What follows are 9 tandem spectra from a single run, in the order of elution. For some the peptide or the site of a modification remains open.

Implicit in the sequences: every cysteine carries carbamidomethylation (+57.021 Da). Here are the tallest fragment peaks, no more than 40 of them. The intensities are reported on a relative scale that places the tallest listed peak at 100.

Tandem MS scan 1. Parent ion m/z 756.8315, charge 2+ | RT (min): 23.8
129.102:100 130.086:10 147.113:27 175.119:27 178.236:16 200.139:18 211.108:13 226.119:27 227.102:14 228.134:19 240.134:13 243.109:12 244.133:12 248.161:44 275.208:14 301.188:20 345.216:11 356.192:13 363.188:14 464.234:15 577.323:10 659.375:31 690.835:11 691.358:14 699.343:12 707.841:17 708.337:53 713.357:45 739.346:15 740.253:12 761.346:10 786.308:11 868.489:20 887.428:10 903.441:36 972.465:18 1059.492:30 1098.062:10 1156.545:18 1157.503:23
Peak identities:
y1 +K	147.113
y2 +T	248.161
y3 +D	363.188
y4 +T	464.234
y5 +L	577.323
y6 +N	691.358
y8 +PD	903.441
b2 +LN	228.134
b3 +Q	356.192
y1-H2O	129.102
y1-NH3	130.086
y9-H3PO4	972.465
y10-H3PO4	1059.492
b2-NH3	211.108
a2	200.139
precursor-H3PO4^2+	707.841
Possible sequences: {"LNQSS(ph)PDNLTDTK": "90%", "LNQS(ph)SPDNLTDTK": "5%"}
These differ only in where the modification sits.

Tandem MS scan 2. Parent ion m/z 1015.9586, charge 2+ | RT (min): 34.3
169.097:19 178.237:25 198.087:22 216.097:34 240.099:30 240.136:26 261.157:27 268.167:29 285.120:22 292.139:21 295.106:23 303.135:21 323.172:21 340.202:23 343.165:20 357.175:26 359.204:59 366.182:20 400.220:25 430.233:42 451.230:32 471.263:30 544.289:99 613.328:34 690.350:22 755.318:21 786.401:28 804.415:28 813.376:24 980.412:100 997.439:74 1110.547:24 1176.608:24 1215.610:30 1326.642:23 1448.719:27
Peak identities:
y3 +PSR	359.204
b2 +QS	216.097
b3 +S	303.135
y8-H3PO4	786.401
y12-H3PO4	1215.610
b2-H2O	198.087
b3-H2O	285.120
Possible sequences: {"QSSVTSQSQDVASLSS(ph)PSR": "70%", "QSSVTSQSQDVAS(ph)LSSPSR": "5%", "QSSVTSQSQDVASLS(ph)SPSR": "5%", "QSSVTSQS(ph)QDVASLSSPSR": "5%"}
These differ only in where the modification sits.

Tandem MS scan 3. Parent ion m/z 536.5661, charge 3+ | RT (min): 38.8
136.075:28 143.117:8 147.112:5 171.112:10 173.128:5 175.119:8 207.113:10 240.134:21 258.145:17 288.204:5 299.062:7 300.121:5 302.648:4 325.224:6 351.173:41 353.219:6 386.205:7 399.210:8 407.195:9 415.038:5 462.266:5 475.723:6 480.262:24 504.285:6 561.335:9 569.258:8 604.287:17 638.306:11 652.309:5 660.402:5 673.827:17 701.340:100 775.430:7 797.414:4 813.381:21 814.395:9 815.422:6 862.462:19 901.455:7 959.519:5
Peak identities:
y1 +R	175.119
y4 +HCP	569.258
y6 +PF	813.381
y6^2+	407.195
y7^2+ +H	475.723
y10-H3PO4^2+	638.306
y11-H3PO4^2+	673.827
a2	207.113
immonium Y	136.075
Possible sequences: {"YAT(ph)LEHPFHCPR": "99%"}
Likely interfering peptide: LPSDVVTSVR/2 at m/z 536.81, with y4 462.266, y5 561.335, y6 660.402, y7 775.430, y8 862.462, y9 959.519

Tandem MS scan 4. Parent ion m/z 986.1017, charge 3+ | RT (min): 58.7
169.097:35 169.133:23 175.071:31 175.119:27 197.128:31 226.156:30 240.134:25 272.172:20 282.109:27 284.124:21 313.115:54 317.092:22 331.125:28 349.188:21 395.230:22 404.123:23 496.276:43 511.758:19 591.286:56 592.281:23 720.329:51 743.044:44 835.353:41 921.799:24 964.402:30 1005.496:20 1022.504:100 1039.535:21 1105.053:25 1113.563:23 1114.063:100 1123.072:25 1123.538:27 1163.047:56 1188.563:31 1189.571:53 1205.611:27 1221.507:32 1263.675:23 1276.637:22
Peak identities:
y1 +R	175.119
y2 +P	272.172
y10	1022.504
y10^2+	511.758
b2 +SS	175.071
y12-H3PO4	1188.563
b3-H2O	317.092
b4-H2O	404.123
SLPP internal	395.230
PPSLT internal	496.276
Possible sequences: {"SSCSLPPSLTTSTLAS(ph)PS(ph)PPSSGHSTPR": "35%"}

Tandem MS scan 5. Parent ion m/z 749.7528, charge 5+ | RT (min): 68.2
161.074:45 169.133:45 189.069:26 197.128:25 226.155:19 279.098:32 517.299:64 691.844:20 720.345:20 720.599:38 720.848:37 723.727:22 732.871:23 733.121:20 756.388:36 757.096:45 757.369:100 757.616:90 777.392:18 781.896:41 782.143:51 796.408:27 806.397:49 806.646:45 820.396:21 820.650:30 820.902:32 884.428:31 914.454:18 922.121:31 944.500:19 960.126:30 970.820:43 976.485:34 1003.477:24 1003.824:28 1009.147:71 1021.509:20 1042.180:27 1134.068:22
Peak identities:
y9^2+	517.299
y20^2+	1021.509
y22^2+ +PK	1134.068
y22^3+	756.388
y27^3+	960.126
y28^3+ +F	1009.147
y29^3+ +V	1042.180
b2 +GM	189.069
y15-H2O^2+	820.902
a2	161.074
Possible sequences: {"GMYDGPVFDLTTT(ph)PKGGTPAGSTRGS(ph)PTRPNPPVR": "15%", "GMYDGPVFDLTTT(ph)PKGGT(ph)PAGSTRGSPTRPNPPVR": "10%", "GMYDGPVFDLT(ph)TTPKGGTPAGSTRGS(ph)PTRPNPPVR": "5%", "GMYDGPVFDLT(ph)TTPKGGT(ph)PAGSTRGSPTRPNPPVR": "5%"}
These differ only in where the modification sits.

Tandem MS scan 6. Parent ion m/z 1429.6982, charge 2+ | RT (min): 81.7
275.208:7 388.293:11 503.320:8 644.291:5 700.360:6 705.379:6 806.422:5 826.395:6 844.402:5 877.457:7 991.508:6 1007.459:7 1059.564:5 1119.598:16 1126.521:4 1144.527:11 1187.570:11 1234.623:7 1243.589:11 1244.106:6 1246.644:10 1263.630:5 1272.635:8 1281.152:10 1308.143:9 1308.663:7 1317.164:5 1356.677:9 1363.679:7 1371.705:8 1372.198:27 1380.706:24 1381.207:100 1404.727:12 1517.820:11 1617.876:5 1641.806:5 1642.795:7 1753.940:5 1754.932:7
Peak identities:
y2 +KK	275.208
y3 +I	388.293
y4 +D	503.320
y6 +SD	705.379
y7 +T	806.422
y8 +A	877.457
y9 +N	991.508
y10 +K	1119.598
y11 +D	1234.623
y13 +GL	1404.727
y14 +L	1517.820
y16 +HV	1753.940
y24-NH3^2+	1281.152
b7-H3PO4	644.291
b9-H3PO4	844.402
b10-H3PO4	1007.459
b11-H3PO4	1144.527
b12-H3PO4	1243.589
b13-H3PO4	1356.677
b16-H3PO4	1641.806
precursor-H3PO4^2+	1380.706
b16-H3PO4 iso1	1642.795
y16 iso1	1754.932
Possible sequences: {"S(ph)LSTSGESLYHVLGLDKNATSDDIKK": "40%", "SLS(ph)TSGESLYHVLGLDKNATSDDIKK": "20%", "SLSTS(ph)GESLYHVLGLDKNATSDDIKK": "15%", "SLSTSGES(ph)LYHVLGLDKNATSDDIKK": "10%"}
These differ only in where the modification sits.

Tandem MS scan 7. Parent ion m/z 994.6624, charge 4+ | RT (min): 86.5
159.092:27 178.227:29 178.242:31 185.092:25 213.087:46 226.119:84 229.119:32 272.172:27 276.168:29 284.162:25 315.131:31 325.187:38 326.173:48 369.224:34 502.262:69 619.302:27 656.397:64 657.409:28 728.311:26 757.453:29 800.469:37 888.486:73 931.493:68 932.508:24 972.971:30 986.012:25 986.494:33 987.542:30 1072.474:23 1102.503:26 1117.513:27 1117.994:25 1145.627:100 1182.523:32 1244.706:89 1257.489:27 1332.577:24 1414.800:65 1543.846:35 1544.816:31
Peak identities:
y6	656.397
y7 +T	757.453
y8 +M	888.486
y9 +V	987.542
b2 +ID	229.119
Possible sequences: {"IDEPNT(ph)PYHNMIGDDEDAYSDSEGNEVMTPDILAK": "25%", "IDEPNTPY(ph)HNMIGDDEDAYSDSEGNEVMTPDILAK": "15%", "IDEPNTPYHNMIGDDEDAY(ph)SDSEGNEVMTPDILAK": "15%"}
These differ only in where the modification sits.

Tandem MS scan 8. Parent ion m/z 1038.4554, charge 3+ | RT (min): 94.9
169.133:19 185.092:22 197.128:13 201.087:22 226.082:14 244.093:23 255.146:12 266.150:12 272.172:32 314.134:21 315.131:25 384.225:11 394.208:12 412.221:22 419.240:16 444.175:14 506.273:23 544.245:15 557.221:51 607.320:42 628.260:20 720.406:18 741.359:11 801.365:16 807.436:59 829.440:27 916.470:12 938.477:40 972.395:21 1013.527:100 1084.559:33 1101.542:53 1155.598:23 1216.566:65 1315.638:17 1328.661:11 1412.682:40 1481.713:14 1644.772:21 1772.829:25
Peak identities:
y2 +PR	272.172
y3 +F	419.240
y4 +S	506.273
y5 +T	607.320
y6 +I	720.406
y7 +S	807.436
y8 +M	938.477
y9 +Y	1101.542
y10 +D	1216.566
y11 +V	1315.638
y12 +P	1412.682
b2 +(ac)-AA	185.092
b3 +E	314.134
b5 +NE	557.221
b6 +A	628.260
b9 +SQE	972.395
y2-NH3	255.146
y13-H3PO4	1481.713
y13-H3PO4^2+	741.359
y14-H3PO4	1644.772
y16-H3PO4	1772.829
PV-CO internal	169.133
PV internal	197.128
AE internal	201.087
EN-H2O internal	226.082
EN internal	244.093
AEN internal	315.131
AENE internal	444.175
Possible sequences: {"(ac)-AAENEASQESALGAYS(ph)PVDYMSITSFPR": "99%"}

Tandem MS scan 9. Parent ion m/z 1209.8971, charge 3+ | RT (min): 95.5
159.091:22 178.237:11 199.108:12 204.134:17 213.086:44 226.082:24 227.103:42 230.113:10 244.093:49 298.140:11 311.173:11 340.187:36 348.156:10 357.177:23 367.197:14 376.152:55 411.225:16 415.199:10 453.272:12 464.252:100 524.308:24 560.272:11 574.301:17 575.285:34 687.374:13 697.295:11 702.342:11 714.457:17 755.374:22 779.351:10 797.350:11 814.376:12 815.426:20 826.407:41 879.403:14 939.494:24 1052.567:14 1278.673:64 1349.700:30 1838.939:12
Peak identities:
y2 +GK	204.134
y3 +Y	367.197
y4 +P	464.252
y6 +YQ	755.374
y7 +A	826.407
y8 +I	939.494
y9 +I	1052.567
y11 +PE	1278.673
y12 +A	1349.700
b2 +EN	244.093
b3 +I	357.177
b7	814.376
y5-NH3	575.285
b2-H2O	226.082
b6-H2O	697.295
b7-NH3	797.350
PE-CO internal	199.108
PD internal	213.086
PE internal	227.103
APE internal	298.140
PEI internal	340.187
PDY internal	376.152
IAPE internal	411.225
IWD internal	415.199
PEII internal	453.272
PEIIA internal	524.308
PDYIA internal	560.272
PEIIAY internal	687.374
immonium W	159.091
Possible sequences: {"ENIWDGVTTKTFCGT(ph)PDYIAPEIIAYQPYGK": "50%", "ENIWDGVTTKTFCGTPDY(ph)IAPEIIAYQPYGK": "10%", "ENIWDGVTTKT(ph)FCGTPDYIAPEIIAYQPYGK": "10%", "ENIWDGVTT(ph)KTFCGTPDYIAPEIIAYQPYGK": "10%"}
These differ only in where the modification sits.

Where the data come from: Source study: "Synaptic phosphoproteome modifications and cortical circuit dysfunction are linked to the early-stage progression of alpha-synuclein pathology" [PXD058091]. Material from Mus musculus was analysed. Digestion enzyme: trypsin. Spectra were recorded on Orbitrap Fusion Lumos using HCD fragmentation.